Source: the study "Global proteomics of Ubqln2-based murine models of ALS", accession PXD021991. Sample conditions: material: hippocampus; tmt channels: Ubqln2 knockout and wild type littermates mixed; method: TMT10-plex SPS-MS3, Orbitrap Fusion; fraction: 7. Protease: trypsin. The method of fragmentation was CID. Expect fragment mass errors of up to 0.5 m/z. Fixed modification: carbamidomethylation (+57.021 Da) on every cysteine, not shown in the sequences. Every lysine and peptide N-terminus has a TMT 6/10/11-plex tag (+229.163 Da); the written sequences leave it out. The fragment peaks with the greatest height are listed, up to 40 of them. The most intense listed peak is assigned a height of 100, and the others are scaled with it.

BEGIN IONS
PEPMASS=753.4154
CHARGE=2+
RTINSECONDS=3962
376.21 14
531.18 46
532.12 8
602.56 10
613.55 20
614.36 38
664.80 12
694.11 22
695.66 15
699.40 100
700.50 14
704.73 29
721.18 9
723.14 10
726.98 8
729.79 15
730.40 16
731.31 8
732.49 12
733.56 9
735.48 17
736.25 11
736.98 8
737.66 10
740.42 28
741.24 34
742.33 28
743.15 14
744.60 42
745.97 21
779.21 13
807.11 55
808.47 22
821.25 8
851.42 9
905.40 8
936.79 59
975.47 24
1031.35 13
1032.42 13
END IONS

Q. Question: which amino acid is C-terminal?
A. The residue is lysine (K).

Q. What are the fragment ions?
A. 376.21: y1 | 699.40: y4 | 975.47: y6 | 531.18: b3 | 694.11: b4 | 744.60: parent-18^2 | 532.12: b3 13C | 700.50: y4 13C

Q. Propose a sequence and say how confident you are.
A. EGDYIPPEK, very high

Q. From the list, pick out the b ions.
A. b3 and b4.